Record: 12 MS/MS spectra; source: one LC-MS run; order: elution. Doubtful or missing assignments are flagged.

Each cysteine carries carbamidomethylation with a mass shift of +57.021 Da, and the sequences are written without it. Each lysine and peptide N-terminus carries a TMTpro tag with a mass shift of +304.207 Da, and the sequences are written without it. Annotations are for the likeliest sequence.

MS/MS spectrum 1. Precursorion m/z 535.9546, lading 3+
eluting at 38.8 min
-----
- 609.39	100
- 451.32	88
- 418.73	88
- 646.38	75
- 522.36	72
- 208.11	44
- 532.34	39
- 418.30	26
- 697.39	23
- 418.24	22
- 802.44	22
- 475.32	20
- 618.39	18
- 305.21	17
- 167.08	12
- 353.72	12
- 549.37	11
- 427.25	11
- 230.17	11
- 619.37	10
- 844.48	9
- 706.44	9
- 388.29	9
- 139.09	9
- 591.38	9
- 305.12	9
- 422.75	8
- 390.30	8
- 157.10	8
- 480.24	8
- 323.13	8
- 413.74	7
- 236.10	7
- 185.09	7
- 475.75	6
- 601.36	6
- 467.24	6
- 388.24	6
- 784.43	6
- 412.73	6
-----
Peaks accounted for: 451.32: y1 +K, 522.36: y2 +A, 609.39: y3 +S, 706.44: y4 +P, 353.72: y4^2, 418.30: b1 +L, 475.32: b2 +G, 532.34: b3 +G, 646.38: b4 +N, 591.38: y3-H2O, 388.24: y5-H3PO4^2, 802.44: b6-H3PO4, 390.30: a1, 618.39: a4, 157.10: internal PS-CO, 167.08: internal PS-H2O, 185.09: internal PS, 305.21: tag ion
Peptide call: LGGNSS(ph)PSAK (confidence 90%) / LGGNS(ph)SPSAK (confidence 5%)

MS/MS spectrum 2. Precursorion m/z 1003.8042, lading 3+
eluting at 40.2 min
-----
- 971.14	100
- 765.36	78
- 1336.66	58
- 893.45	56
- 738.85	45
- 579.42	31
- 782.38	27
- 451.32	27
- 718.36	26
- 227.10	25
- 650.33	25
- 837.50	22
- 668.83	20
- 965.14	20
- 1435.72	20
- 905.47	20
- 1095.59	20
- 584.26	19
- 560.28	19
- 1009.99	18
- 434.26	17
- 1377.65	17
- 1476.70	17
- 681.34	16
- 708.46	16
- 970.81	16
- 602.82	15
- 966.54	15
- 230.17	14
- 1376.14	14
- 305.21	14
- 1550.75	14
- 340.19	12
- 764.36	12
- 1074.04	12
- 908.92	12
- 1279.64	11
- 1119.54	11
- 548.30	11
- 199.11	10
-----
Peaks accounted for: 1119.54: y13, 560.28: y13^2, 1476.70: y17, 738.85: y17^2, 305.21: tag ion
Peptide call: GGWGGGGGGWGGGGGGGGGWGGGGGGGRGGFQGR via the M+1 peak (confidence 60%) / CTLTHDAMCSDGLCCRRCK (confidence 15%)

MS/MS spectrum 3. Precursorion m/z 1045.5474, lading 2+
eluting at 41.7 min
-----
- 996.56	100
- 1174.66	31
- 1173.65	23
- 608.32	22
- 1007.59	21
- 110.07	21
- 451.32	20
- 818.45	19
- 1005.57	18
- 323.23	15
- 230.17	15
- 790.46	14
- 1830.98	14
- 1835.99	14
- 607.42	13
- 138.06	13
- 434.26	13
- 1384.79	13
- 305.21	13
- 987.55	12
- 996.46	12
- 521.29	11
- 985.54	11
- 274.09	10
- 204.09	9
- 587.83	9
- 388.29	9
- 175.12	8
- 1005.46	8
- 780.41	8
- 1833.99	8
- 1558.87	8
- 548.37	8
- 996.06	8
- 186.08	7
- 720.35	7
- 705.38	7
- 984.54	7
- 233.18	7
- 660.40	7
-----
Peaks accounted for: 451.32: y1 +K, 607.42: y2 +R, 1007.59: y6, 434.26: b1 +E, 521.29: b2 +S, 608.32: b3 +S, 705.38: b4 +P, 818.45: b5 +I, 1173.65: y8-H3PO4, 984.54: b7-H3PO4, 790.46: a5, 996.06: prec-H3PO4^2, 305.21: tag ion, 985.54: b7-H3PO4 13C, 996.56: prec-H3PO4^2 13C, 1174.66: y8-H3PO4 13C
Peptide call: ESSPIPS(ph)PTSDRK via the M+1 peak (confidence 95%)

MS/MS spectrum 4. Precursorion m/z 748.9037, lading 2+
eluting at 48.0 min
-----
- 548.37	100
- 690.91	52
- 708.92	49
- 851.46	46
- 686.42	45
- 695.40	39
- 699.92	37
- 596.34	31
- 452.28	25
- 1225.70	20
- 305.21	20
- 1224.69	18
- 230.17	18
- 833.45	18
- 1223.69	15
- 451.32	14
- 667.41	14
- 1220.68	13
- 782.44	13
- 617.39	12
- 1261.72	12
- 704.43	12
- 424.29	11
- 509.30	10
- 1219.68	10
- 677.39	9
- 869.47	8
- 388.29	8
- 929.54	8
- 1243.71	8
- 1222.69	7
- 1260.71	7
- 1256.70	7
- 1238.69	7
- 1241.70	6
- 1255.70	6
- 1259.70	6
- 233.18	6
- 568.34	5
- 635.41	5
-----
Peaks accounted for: 451.32: y1 +K, 548.37: y2 +P, 452.28: b1 +F, 509.30: b2 +G, 596.34: b3 +S, 695.40: b4 +V, 782.44: b5 +S, 617.39: y3-H3PO4, 704.43: y4-H3PO4, 677.39: b4-H2O, 851.46: b6-H3PO4, 424.29: a1, 568.34: a3, 667.41: a4, 699.92: prec-H3PO4^2, 305.21: tag ion
Peptide call: FGSVSS(ph)PK (confidence 98%)

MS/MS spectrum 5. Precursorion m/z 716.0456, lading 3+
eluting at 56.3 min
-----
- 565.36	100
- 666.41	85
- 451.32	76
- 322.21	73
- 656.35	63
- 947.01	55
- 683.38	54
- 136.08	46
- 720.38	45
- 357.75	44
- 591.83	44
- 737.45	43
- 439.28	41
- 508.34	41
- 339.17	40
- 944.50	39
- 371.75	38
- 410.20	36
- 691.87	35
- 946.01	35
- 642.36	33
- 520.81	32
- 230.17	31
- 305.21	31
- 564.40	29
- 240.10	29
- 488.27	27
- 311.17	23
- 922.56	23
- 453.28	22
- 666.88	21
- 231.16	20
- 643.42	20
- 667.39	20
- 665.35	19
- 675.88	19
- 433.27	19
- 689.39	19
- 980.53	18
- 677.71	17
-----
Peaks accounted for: 451.32: y1 +K, 508.34: y2 +G, 565.36: y3 +G, 666.41: y4 +T, 737.45: y5 +A, 980.53: y7 +NE, 231.16: b1^2 +R, 643.42: b3-H3PO4, 322.21: b3-H3PO4^2, 371.75: b4-H3PO4^2, 453.28: b5-H3PO4^2, 591.83: b7-H3PO4^2, 656.35: b8-H3PO4^2, 691.87: b9-H3PO4^2, 683.38: prec-H3PO4^3, 136.08: immonium Y, 305.21: tag ion
Peptide call: RIS(ph)VYYNEATGGK (confidence 99%)

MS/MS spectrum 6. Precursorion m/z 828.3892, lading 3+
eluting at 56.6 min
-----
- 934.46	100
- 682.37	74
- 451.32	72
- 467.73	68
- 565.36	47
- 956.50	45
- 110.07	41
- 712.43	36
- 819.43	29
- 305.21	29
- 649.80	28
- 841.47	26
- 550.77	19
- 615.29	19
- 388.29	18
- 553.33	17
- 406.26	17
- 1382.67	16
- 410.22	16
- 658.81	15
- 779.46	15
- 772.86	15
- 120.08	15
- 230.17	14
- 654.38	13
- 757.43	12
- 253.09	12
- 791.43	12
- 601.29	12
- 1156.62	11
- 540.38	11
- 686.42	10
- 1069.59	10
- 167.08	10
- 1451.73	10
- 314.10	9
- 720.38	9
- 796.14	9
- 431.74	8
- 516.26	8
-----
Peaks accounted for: 451.32: y1 +K, 565.36: y2 +N, 712.43: y3 +F, 841.47: y4 +E, 956.50: y5 +D, 1069.59: y6 +I, 1156.62: y7 +S, 406.26: b1 +T, 553.33: b2 +F, 682.37: b3 +E, 819.43: b4 +H, 410.22: b4^2, 934.46: b5 +D, 467.73: b5^2, 516.26: b6^2 +P, 1451.73: y10-H3PO4, 550.77: b7-H3PO4^2, 615.29: b8-H3PO4^2, 658.81: b9-H3PO4^2, 772.86: b11-H3PO4^2, 654.38: a3, 791.43: a4, 253.09: internal HD, 110.07: immonium H, 120.08: immonium F, 305.21: tag ion
Peptide call: TFEHDPS(ph)ESIDEFNK (confidence 99%)

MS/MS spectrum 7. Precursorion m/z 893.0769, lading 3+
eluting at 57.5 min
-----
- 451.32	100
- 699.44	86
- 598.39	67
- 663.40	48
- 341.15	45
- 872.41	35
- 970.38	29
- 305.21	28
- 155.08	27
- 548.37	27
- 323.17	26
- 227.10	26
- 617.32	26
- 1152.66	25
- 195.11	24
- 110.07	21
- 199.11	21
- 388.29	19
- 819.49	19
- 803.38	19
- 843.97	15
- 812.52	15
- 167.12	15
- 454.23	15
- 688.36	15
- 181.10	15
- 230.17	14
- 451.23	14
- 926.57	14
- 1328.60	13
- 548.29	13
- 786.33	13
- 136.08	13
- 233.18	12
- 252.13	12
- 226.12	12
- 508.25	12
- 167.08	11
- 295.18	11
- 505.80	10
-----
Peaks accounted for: 451.32: y1 +K, 598.39: y2 +F, 699.44: y3 +T, 812.52: y4 +L, 1152.66: y7 +PEN, 786.33: b4, 617.32: b3-H3PO4, 688.36: b4-H3PO4, 803.38: b5-H3PO4, 970.38: b6-H3PO4, 155.08: internal PG, 199.11: internal PE-CO, 226.12: internal GAP, 227.10: internal PE, 341.15: internal PEN, 454.23: internal PENL, 305.21: tag ion
Peptide call: S(ph)QDADS(ph)PGSSGAPENLTFK via the M+1 peak (confidence 95%)

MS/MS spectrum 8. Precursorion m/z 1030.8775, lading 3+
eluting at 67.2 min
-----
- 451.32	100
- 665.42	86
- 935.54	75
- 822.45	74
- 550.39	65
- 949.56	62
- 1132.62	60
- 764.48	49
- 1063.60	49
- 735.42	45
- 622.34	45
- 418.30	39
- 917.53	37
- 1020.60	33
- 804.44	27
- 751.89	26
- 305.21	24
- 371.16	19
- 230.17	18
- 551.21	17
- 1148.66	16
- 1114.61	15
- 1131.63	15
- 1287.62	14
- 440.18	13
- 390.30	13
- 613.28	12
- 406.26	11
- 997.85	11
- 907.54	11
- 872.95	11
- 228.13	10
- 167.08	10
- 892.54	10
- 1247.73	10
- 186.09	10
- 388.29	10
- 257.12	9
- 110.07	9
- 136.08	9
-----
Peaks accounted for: 451.32: y1 +K, 550.39: y2 +V, 665.42: y3 +D, 764.48: y4 +V, 892.54: y5 +Q, 949.56: y6 +G, 1020.60: y7 +A, 1148.66: y8 +Q, 1247.73: y9 +V, 406.26: b1 +T, 622.34: b3 +TD, 735.42: b4 +L, 822.45: b5 +S, 935.54: b6 +I, 1063.60: b7 +Q, 1131.63: y8-NH3, 804.44: b5-H2O, 917.53: b6-H2O, 1132.62: b8-H3PO4, 907.54: a6, 186.09: internal GQ, 228.13: internal VQ, 257.12: internal QAG, 371.16: internal PSAD, 613.28: internal PSADLE, 305.21: tag ion
Peptide call: TTDLSIQS(ph)PSADLEVQAGQVDVK via the M+1 peak (confidence 85%)

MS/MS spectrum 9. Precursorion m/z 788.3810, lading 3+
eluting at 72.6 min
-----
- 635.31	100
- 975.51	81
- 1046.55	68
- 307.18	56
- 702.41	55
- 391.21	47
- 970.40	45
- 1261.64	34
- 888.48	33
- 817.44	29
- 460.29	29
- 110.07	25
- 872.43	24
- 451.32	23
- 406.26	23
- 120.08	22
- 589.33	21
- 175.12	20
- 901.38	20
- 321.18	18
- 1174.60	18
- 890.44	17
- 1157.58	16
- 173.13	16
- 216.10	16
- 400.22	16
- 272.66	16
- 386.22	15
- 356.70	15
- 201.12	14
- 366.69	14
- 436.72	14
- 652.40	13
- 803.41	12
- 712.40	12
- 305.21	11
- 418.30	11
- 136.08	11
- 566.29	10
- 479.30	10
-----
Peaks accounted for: 175.12: y1 +R, 460.29: y4 +ATL, 589.33: y5 +E, 702.41: y6 +L, 817.44: y7 +D, 888.48: y8 +A, 975.51: y9 +S, 1046.55: y10 +A, 1174.60: y11 +Q, 1261.64: y12 +S, 406.26: b1 +T, 566.29: b2 +C, 901.38: b5 +S(ph)PA, 400.22: y7-H2O^2, 1157.58: y11-NH3, 635.31: b3-H3PO4, 803.41: b5-H3PO4, 890.44: b6-H3PO4, 970.40: b6-H2O, 173.13: internal SL-CO, 201.12: internal SL, 216.10: internal SQ, 305.21: tag ion
Peptide call: TCS(ph)PASLSQASADLEATLR via the M+1 peak (confidence 99%)

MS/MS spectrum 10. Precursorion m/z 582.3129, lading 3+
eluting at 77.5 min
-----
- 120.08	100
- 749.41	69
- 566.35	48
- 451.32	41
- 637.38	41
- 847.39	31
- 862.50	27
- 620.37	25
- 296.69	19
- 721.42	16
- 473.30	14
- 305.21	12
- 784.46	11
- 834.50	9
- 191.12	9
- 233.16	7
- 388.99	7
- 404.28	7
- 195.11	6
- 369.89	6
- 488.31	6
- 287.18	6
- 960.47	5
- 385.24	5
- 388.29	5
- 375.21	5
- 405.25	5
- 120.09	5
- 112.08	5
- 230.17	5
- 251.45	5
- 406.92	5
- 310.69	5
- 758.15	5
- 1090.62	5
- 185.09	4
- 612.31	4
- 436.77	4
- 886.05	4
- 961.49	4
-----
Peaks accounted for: 451.32: y1 +K, 566.35: y2 +D, 637.38: y3 +A, 784.46: y4 +F, 404.28: b1 +V, 847.39: b4 +S(ph)FE, 960.47: b5 +L, 473.30: b2-H3PO4, 620.37: b3-H3PO4, 749.41: b4-H3PO4, 862.50: b5-H3PO4, 120.08: immonium F, 305.21: tag ion
Peptide call: VS(ph)FELFADK via the M+1 peak (confidence 99%)

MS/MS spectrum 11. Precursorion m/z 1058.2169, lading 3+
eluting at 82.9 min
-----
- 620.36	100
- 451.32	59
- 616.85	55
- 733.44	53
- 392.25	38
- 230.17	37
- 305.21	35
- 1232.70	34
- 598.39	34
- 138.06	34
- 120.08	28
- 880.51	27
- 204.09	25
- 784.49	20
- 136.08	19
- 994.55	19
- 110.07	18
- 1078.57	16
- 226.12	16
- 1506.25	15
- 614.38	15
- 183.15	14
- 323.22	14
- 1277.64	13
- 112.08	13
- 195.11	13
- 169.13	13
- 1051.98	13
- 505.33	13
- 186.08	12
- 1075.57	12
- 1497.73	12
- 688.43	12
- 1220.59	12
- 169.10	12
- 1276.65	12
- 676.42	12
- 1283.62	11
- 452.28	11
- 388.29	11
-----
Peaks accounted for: 451.32: y1 +K, 598.39: y2 +F, 784.49: y4 +SV, 1232.70: y7 +YRE, 616.85: y7^2, 1276.65: y18^2, 392.25: b1 +S, 505.33: b2 +L, 620.36: b3 +D, 733.44: b4 +L, 880.51: b5 +F, 994.55: b6 +N, 1283.62: b8 +CE, 120.08: immonium F, 136.08: immonium Y, 305.21: tag ion
Peptide call: SLDLFNCEVTNLNDYRESVFK via the M+1 peak (confidence 95%)

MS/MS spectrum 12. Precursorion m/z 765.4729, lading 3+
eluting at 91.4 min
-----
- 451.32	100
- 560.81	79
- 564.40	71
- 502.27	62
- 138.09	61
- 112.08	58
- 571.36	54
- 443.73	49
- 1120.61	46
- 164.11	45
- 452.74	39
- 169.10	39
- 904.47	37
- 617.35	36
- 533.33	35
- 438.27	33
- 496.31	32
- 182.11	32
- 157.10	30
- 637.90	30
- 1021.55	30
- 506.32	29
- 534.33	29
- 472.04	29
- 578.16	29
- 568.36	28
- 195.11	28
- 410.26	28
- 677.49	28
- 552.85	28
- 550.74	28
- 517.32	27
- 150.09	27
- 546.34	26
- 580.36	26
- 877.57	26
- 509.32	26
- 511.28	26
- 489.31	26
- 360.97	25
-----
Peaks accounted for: 451.32: y1 +K, 564.40: y2 +L, 677.49: y3 +L, 877.57: y5 +AE, 1021.55: b8, 1120.61: b9 +V, 904.47: b7-H2O
Peptide call: VGDGTTSVVIIAAELLK (confidence 90%)

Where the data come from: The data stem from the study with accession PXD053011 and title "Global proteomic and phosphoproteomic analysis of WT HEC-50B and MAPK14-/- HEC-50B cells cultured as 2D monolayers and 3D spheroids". Organism(s): Homo sapiens. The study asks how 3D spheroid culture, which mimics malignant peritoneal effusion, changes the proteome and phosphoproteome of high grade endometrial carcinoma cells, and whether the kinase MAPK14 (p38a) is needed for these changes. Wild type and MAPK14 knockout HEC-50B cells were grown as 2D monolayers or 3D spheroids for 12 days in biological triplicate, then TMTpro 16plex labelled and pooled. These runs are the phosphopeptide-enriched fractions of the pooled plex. Conditions of this sample: strain: HEC-50B; material: cells; time: 12 days culture; extract: phosphopeptides (Fe-NTA enrichment); mixed conditions: wild type and MAPK14 knockout, 2D monolayer and 3D spheroid; fraction: 1. The proteins underwent trypsin digestion. For these measurements the instrument was Orbitrap Exploris 480 and fragmentation was done by HCD.